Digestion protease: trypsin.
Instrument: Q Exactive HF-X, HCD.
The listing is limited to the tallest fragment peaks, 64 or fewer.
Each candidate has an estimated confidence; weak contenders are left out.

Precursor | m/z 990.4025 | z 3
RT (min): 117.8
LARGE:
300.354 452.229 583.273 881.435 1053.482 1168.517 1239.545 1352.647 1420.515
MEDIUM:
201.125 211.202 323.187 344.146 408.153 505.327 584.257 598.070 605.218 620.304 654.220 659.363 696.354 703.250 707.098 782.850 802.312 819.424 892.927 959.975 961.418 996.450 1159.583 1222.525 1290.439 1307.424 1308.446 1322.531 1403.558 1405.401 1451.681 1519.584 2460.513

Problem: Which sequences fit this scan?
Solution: DDIEDDVS(ph)S(ph)PGDLVIADGDGQLMEGDK(+4)
Confidence: 0.99
Alternatives: none close

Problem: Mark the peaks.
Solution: 323.19 y3 | 344.15 b3 | 452.23 y4 | 583.27 y5 | 696.35 y6 | 703.25 b6 | 802.31 b7 | 881.44 y8 | 996.45 y9 | 1053.48 y10 | 1168.52 y11 | 1222.53 y12-NH3 | 1239.55 y12 | 1307.42 b12-H3PO4 | 1352.65 y13 | 1405.40 b12 | 1420.52 b13-H3PO4 | 1451.68 y14 | 1519.58 b14-H3PO4